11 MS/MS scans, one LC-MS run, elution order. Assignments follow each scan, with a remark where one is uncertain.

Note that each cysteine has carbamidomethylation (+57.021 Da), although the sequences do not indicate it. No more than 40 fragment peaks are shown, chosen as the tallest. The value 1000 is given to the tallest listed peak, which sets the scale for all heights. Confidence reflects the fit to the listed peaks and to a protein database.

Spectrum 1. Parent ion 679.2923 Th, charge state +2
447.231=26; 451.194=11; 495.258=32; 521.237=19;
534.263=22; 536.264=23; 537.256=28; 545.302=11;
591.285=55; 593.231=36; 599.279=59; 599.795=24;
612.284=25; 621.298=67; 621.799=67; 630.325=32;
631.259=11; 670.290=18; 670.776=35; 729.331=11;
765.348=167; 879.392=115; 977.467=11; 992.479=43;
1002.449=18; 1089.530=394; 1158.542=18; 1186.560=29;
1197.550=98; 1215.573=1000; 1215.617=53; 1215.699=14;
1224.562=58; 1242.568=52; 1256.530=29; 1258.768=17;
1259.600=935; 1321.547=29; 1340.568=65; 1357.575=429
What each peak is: 447.23 -> y4, 495.26 -> b5-H3PO4, 534.26 -> y5, 536.26 -> y11-H2O++, 591.29 -> y6, 593.23 -> b5, 670.29 -> parent-H2O++, 670.78 -> parent-NH3++, 765.35 -> y8, 879.39 -> y9, 992.48 -> y10, 1089.53 -> y11, 1158.54 -> y12-H3PO4, 1256.53 -> y12, 1357.58 -> parent
Putative IDs: {"TS(ph)PLNSSGSSQGR": "fairly high", "T(ph)SPLNSSGSSQGR": "very low"}
The site of the modification is ambiguous.
Modified residues: phosphorylation on S2
Error: +2.2 ppm
Explained intensity: 34%

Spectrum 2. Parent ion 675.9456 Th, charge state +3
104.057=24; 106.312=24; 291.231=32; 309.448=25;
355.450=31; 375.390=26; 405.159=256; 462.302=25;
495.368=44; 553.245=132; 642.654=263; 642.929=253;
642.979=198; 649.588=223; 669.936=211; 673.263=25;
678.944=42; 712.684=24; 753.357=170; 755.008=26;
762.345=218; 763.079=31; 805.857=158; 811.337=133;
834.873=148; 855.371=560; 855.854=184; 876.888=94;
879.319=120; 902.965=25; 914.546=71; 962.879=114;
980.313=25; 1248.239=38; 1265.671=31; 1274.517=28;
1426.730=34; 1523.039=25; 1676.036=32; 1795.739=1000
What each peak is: 405.16 -> b4, 669.94 -> parent-H2O+++, 762.35 -> y14-H3PO4++, 805.86 -> y15-H3PO4++, 811.34 -> y14++, 962.88 -> y17++, 1795.74 -> y16
Putative IDs: {"TESSPSEASQHSMQS(ph)PQK": "low"}

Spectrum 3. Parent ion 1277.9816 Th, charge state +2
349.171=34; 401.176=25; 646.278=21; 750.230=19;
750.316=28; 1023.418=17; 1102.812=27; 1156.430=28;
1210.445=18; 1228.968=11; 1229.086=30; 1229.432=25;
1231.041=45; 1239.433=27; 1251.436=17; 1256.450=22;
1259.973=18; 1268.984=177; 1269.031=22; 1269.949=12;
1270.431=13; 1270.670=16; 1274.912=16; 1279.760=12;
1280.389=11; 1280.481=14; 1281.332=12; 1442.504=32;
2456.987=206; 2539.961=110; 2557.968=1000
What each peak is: 349.17 -> y3, 401.18 -> b3, 750.32 -> y7, 1210.45 -> b10-H2O, 1228.97 -> parent-H3PO4++, 1268.98 -> parent-H2O++
Putative IDs: {"ERDS(ph)ELSDTDSGCCLGQSESDK": "very low", "ERDSELS(ph)DTDSGCCLGQSESDK": "very low", "ERDSELSDT(ph)DSGCCLGQSESDK": "very low", "ERDSELSDTDS(ph)GCCLGQSESDK": "very low"}
The site of the modification is ambiguous.

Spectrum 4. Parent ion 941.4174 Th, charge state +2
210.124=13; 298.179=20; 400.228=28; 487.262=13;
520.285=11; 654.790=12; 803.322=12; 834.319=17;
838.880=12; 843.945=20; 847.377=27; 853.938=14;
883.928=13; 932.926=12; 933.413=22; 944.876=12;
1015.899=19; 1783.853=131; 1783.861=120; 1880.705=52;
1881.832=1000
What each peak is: 400.23 -> y3, 487.26 -> y4, 803.32 -> b8-H3PO4, 838.88 -> y15-NH3++, 847.38 -> y15++, 1881.83 -> parent
Putative IDs: {"STPLAS(ph)PS(ph)PSPGRSPQR": "very low", "STPLAS(ph)PSPS(ph)PGRSPQR": "very low", "STPLASPS(ph)PS(ph)PGRSPQR": "very low"}
The site of the modification is ambiguous.

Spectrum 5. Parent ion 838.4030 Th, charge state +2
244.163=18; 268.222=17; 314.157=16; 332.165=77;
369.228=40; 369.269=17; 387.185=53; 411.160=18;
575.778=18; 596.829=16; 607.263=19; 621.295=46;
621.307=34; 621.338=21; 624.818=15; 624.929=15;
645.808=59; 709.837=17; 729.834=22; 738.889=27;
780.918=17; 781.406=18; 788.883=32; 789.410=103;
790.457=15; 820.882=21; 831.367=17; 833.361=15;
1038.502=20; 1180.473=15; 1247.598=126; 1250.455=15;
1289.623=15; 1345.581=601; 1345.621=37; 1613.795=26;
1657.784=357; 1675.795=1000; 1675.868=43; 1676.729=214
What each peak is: 244.16 -> y2, 387.19 -> b3, 411.16 -> y3, 621.30 -> y5, 709.84 -> y13++, 789.41 -> parent-H3PO4++, 1247.60 -> b12-H2O, 1289.62 -> y12
Putative IDs: {"EKEPGEQASVPLS(ph)PK": "fairly high"}
Modified residues: phosphorylation on S13
Error: +2.9 ppm
Explained intensity: 12%

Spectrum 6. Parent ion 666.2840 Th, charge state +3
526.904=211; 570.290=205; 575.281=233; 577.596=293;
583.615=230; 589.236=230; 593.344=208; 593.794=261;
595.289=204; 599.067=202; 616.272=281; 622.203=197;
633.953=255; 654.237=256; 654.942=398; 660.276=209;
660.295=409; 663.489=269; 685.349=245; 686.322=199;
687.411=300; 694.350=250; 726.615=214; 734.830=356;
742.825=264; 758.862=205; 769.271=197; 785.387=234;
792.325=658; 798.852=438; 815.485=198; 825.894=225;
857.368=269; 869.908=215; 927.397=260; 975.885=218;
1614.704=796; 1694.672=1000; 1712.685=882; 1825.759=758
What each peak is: 660.28 -> parent-H2O+++, 686.32 -> y5, 687.41 -> y6-H3PO4, 785.39 -> y6, 792.33 -> y13++, 815.49 -> y7-H3PO4, 1614.70 -> y14-H3PO4, 1694.67 -> y14-H2O, 1712.69 -> y14, 1825.76 -> y15
Putative IDs: {"GNIETTS(ph)EDGQVFS(ph)PKK": "low", "GNIET(ph)TSEDGQVFS(ph)PKK": "very low", "GNIETT(ph)SEDGQVFS(ph)PKK": "very low"}
The site of the modification is ambiguous.

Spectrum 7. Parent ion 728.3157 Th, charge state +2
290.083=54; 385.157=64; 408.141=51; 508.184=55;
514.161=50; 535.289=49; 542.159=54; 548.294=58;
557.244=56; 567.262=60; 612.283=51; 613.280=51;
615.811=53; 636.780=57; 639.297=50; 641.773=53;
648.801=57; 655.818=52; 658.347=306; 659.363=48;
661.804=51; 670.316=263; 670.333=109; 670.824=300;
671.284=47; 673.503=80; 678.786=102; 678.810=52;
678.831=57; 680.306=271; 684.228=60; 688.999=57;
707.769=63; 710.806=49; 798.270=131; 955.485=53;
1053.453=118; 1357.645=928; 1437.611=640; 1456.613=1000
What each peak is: 290.08 -> b2, 385.16 -> b3-H2O, 658.35 -> y5, 798.27 -> b6, 955.49 -> y8-H3PO4, 1053.45 -> y8
Putative IDs: {"ECLS(ph)LDPEERK": "fairly high"}
Modified residues: phosphorylation on S4
Error: +3.8 ppm
Explained intensity: 13%

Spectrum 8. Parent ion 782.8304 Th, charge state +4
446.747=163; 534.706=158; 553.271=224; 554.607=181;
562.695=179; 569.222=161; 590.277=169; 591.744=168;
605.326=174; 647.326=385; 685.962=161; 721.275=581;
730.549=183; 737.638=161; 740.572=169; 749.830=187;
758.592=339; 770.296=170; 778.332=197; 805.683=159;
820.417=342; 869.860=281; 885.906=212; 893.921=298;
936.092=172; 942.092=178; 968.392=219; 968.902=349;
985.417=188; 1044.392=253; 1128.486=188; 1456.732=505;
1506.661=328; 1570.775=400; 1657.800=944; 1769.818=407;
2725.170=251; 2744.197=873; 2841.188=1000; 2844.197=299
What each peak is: 553.27 -> y14+++, 647.33 -> y11++, 778.33 -> parent-H2O++++, 893.92 -> y15++, 985.42 -> b27+++, 1044.39 -> b11-H3PO4, 1456.73 -> y12, 1570.78 -> y13, 1657.80 -> y14, 1769.82 -> y15-NH3, 2841.19 -> y25
Putative IDs: {"GTEPS(ph)TDGETSEAESNYSVSEHHDTILR": "very low", "GTEPSTDGETS(ph)EAESNYSVSEHHDTILR": "very low", "GT(ph)EPSTDGETSEAESNYSVSEHHDTILR": "very low", "GTEPST(ph)DGETSEAESNYSVSEHHDTILR": "very low"}
The site of the modification is ambiguous.

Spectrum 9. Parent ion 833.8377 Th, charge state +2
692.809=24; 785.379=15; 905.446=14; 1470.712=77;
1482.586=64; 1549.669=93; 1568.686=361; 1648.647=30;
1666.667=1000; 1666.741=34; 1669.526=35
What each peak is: 692.81 -> y12-H3PO4++, 905.45 -> y8, 1482.59 -> y12, 1666.67 -> parent
Putative IDs: {"SPS(ph)RSS(ph)WLSTEGGR": "very low", "SPS(ph)RS(ph)SWLSTEGGR": "very low", "SPSRS(ph)S(ph)WLSTEGGR": "very low", "S(ph)PSRSS(ph)WLSTEGGR": "very low"}
The site of the modification is ambiguous.

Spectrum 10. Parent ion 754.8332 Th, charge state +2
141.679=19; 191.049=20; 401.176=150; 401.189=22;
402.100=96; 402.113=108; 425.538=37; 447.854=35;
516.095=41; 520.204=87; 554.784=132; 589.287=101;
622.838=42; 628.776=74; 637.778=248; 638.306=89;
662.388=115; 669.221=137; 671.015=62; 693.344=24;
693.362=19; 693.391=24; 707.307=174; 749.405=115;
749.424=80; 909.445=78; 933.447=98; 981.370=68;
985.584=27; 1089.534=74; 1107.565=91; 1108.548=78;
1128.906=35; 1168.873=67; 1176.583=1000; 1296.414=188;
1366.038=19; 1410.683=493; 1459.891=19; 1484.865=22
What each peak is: 401.18 -> b4-H3PO4, 402.10 -> b3, 628.78 -> y11-H2O++, 637.78 -> y11++, 662.39 -> y6, 749.42 -> y7, 909.45 -> y8, 1089.53 -> y10-H2O, 1107.57 -> y10, 1176.58 -> y11-H3PO4
Putative IDs: {"AYS(ph)PTCSPTLGFK": "high"}
Modified residues: phosphorylation on S3
Error: +6.6 ppm
Explained intensity: 46%

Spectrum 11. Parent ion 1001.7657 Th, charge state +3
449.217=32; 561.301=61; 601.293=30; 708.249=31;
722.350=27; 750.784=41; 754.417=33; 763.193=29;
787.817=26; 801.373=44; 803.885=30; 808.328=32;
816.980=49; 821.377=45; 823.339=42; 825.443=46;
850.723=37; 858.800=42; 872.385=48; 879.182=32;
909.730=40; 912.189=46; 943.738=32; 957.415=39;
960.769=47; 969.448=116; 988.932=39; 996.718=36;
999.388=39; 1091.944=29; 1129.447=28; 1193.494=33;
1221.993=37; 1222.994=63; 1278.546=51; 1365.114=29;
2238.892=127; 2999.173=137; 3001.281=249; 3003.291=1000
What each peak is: 561.30 -> b5, 601.29 -> b6-NH3, 999.39 -> y17++, 1193.49 -> y21++, 1221.99 -> y22++, 1278.55 -> y23++, 2238.89 -> y20, 3003.29 -> parent
Putative IDs: {"YNAVLGFGALTPTS(ph)PQSSHPDS(ph)PENEK": "very low", "YNAVLGFGALT(ph)PTSPQSSHPDS(ph)PENEK": "very low", "YNAVLGFGALTPTSPQSS(ph)HPDS(ph)PENEK": "very low", "YNAVLGFGALTPTSPQS(ph)SHPDS(ph)PENEK": "very low"}
The site of the modification is ambiguous.

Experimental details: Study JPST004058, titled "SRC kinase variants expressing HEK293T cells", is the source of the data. Organism: Homo sapiens. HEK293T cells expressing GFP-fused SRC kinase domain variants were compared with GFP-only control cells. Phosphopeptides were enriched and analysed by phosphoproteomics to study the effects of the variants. Recorded for this sample: strain: HEK293T; material: cell lysate; extract: TiO2 phosphopeptide enrichment; genotype: GFP only (control). Protease: trypsin.